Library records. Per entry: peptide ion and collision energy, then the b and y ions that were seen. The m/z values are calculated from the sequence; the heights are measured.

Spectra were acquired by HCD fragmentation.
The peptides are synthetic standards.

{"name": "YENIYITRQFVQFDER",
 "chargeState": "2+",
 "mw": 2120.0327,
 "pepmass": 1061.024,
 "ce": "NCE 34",
 "MZ": [175.12, 293.11, 304.16, 407.16, 419.19, 520.24, 566.26, 683.30, 694.32, 793.38, 914.97, 940.45, 1053.54, 1068.51, 1427.73, 1555.79, 1817.89, 1946.93],
 "relInt": [240, 119, 999, 198, 41, 73, 26, 36, 48, 30, 141, 49, 40, 60, 50, 34, 418, 44],
 "annotation": ["y1", "b2", "y2", "b3", "y3", "b4", "y4", "b5", "y5", "y6", "y14(2+)", "y7", "b8", "y8", "b11", "b12", "b14", "b15"]}

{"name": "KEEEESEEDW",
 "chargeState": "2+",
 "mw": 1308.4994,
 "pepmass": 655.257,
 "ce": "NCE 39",
 "MZ": [205.10, 258.14, 320.12, 387.19, 516.23, 645.27, 732.30, 861.35, 990.39, 1105.42],
 "relInt": [999, 162, 527, 177, 145, 165, 116, 129, 64, 126],
 "annotation": ["y1", "b2", "y2", "b3", "b4", "b5", "b6", "b7", "b8", "b9"]}

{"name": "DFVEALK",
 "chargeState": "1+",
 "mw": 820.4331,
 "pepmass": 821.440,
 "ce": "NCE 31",
 "MZ": [147.11, 260.20, 263.10, 331.23, 362.17, 460.28, 491.21, 562.25, 675.33, 706.41],
 "relInt": [147, 228, 367, 432, 402, 449, 495, 999, 284, 172],
 "annotation": ["y1", "y2", "b2", "y3", "b3", "y4", "b4", "b5", "b6", "y6"]}

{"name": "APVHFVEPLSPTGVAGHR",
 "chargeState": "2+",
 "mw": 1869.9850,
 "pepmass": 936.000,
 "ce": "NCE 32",
 "MZ": [169.10, 175.12, 405.22, 552.29, 651.36, 780.40, 780.41, 794.43, 802.42, 881.46, 900.48, 1091.60, 1220.64, 1319.71, 1466.78],
 "relInt": [54, 55, 205, 288, 231, 277, 277, 116, 376, 69, 46, 999, 463, 482, 393],
 "annotation": ["b2", "y1", "b4", "b5", "b6", "b7", "b16(2+)", "y8", "y15(2+)", "y9", "y17(2+)", "y11", "y12", "y13", "y14"]}

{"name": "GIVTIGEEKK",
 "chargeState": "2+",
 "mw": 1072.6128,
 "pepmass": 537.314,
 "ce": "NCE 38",
 "MZ": [147.11, 171.11, 270.18, 275.21, 352.20, 371.23, 402.73, 404.25, 533.29, 590.31, 703.40, 804.45, 903.51],
 "relInt": [462, 714, 225, 477, 32, 181, 44, 219, 63, 902, 581, 999, 470],
 "annotation": ["y1", "b2", "b3", "y2", "y6(2+)", "b4", "y7(2+)", "y3", "y4", "y5", "y6", "y7", "y8"]}

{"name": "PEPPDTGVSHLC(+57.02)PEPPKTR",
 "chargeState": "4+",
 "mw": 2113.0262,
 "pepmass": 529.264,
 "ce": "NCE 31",
 "MZ": [175.12, 227.10, 276.17, 299.69, 324.16, 404.26, 412.22, 412.73, 441.23, 474.25, 492.75, 493.26, 501.31, 526.94, 549.29, 565.28, 597.63, 617.82, 629.98, 645.79, 647.31, 661.34, 694.30, 694.32, 739.38, 758.84, 789.91, 793.37, 824.46, 847.42, 895.95, 984.49],
 "relInt": [99, 537, 24, 558, 29, 32, 34, 122, 29, 25, 119, 105, 231, 51, 50, 27, 345, 36, 999, 375, 46, 101, 83, 83, 55, 39, 67, 30, 277, 86, 125, 103],
 "annotation": ["y1", "b2", "y2", "y5(2+)", "b3", "y3", "y10(3+)", "y7(2+)", "y11(3+)", "y12(3+)", "y8(2+)", "y13(3+)", "y4", "y14(3+)", "y9(2+)", "y15(3+)", "y16(3+)", "y10(2+)", "y17(3+)", "b12(2+)", "b18(3+)", "y11(2+)", "b7", "b13(2+)", "y13(2+)", "b14(2+)", "y14(2+)", "b8", "y7", "y15(2+)", "y16(2+)", "y8"]}

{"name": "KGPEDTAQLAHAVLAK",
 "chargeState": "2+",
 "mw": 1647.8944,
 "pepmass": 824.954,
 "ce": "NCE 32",
 "MZ": [147.11, 218.15, 331.23, 412.22, 414.20, 430.30, 501.34, 506.26, 527.25, 574.79, 610.31, 619.35, 628.29, 638.40, 659.84, 699.33, 709.44, 716.38, 732.40, 751.90, 760.91, 822.52, 827.39, 940.47, 950.58, 1011.51, 1021.62, 1148.57, 1219.61, 1237.69, 1318.68, 1366.73, 1431.76, 1463.79, 1502.80, 1520.81],
 "relInt": [142, 118, 211, 40, 48, 130, 124, 17, 103, 542, 999, 15, 21, 93, 873, 45, 89, 466, 156, 293, 258, 63, 49, 65, 59, 248, 73, 80, 106, 76, 113, 26, 21, 19, 31, 55],
 "annotation": ["y1", "y2", "y3", "b4", "b8(2+)", "y4", "y5", "b10(2+)", "b5", "b11(2+)", "b12(2+)", "y12(2+)", "b6", "y6", "b13(2+)", "b7", "y7", "b14(2+)", "y14(2+)", "b15(2+)", "y15(2+)", "y8", "b8", "b9", "y9", "b10", "y10", "b11", "b12", "y12", "b13", "y13", "b14", "y14", "b15", "y15"]}

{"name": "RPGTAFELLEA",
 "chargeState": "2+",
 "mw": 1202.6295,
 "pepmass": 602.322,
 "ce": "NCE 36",
 "MZ": [219.10, 254.16, 380.19, 436.73, 483.27, 630.34, 759.38, 872.46, 985.55, 1114.59],
 "relInt": [61, 16, 77, 53, 61, 101, 999, 803, 298, 15],
 "annotation": ["y2", "b2", "b7(2+)", "b8(2+)", "b5", "b6", "b7", "b8", "b9", "b10"]}

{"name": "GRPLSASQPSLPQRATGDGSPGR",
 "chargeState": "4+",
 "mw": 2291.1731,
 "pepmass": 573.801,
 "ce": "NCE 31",
 "MZ": [175.12, 214.13, 291.67, 329.19, 335.19, 399.22, 400.20, 424.27, 473.25, 491.26, 499.26, 511.30, 582.34, 599.80, 656.34, 669.37, 699.86, 748.38, 797.43],
 "relInt": [25, 18, 46, 17, 63, 26, 35, 21, 67, 21, 190, 40, 157, 576, 105, 101, 129, 999, 175],
 "annotation": ["y1", "b2", "b6(2+)", "y3", "b7(2+)", "b8(2+)", "y12(3+)", "b4", "y5", "b10(2+)", "y15(3+)", "b5", "b6", "y12(2+)", "y13(2+)", "b7", "y14(2+)", "y15(2+)", "b8"]}

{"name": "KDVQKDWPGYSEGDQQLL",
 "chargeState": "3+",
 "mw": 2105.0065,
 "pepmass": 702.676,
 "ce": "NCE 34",
 "MZ": [132.10, 244.13, 245.19, 343.20, 450.73, 471.26, 599.35, 609.30, 652.82, 714.38, 717.34, 745.85, 803.36, 867.39, 900.46, 931.42],
 "relInt": [393, 125, 613, 118, 103, 129, 149, 236, 177, 191, 343, 256, 999, 308, 410, 178],
 "annotation": ["y1", "b2", "y2", "b3", "b7(2+)", "b4", "b5", "b10(2+)", "b11(2+)", "b6", "b12(2+)", "b13(2+)", "b14(2+)", "b15(2+)", "b7", "b16(2+)"]}

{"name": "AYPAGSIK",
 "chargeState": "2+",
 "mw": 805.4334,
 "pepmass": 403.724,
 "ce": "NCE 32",
 "MZ": [147.11, 235.11, 260.20, 286.67, 332.16, 347.23, 404.25, 475.29, 572.34],
 "relInt": [179, 92, 87, 776, 5, 65, 351, 517, 999],
 "annotation": ["y1", "b2", "y2", "y6(2+)", "b3", "y3", "y4", "y5", "y6"]}

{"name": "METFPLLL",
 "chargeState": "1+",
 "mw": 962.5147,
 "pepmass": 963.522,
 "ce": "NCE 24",
 "MZ": [245.19, 261.09, 358.27, 362.14, 455.32, 509.21, 602.39, 606.26, 703.44, 719.34, 832.43],
 "relInt": [42, 22, 8, 53, 999, 54, 105, 31, 44, 123, 257],
 "annotation": ["y2", "b2", "y3", "b3", "y4", "b4", "y5", "b5", "y6", "b6", "b7"]}

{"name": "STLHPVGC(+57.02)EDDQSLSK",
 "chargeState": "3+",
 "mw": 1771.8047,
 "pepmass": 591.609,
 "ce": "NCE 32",
 "MZ": [147.11, 189.09, 234.14, 347.23, 426.71, 434.26, 439.23, 541.23, 562.32, 635.35, 667.80, 677.35, 692.37, 792.37, 792.87, 852.40, 921.42, 981.45, 1138.47, 1211.50, 1334.59],
 "relInt": [180, 412, 637, 183, 106, 463, 578, 158, 238, 276, 211, 493, 520, 999, 72, 350, 561, 159, 210, 97, 291],
 "annotation": ["y1", "b2", "y2", "y3", "b8(2+)", "y4", "b4", "y9(2+)", "y5", "b6", "y12(2+)", "y6", "b7", "y7", "y14(2+)", "b8", "y8", "b9", "y10", "b11", "y12"]}

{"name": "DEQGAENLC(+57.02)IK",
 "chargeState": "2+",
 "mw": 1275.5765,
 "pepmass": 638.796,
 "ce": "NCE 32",
 "MZ": [147.11, 245.08, 260.20, 373.14, 420.23, 430.16, 501.19, 516.76, 533.31, 647.35, 776.40, 847.43, 857.36, 904.46, 1032.51],
 "relInt": [171, 350, 124, 132, 299, 69, 18, 19, 156, 273, 368, 226, 14, 999, 99],
 "annotation": ["y1", "b2", "y2", "b3", "y3", "b4", "b5", "y9(2+)", "y4", "y5", "y6", "y7", "b8", "y8", "y9"]}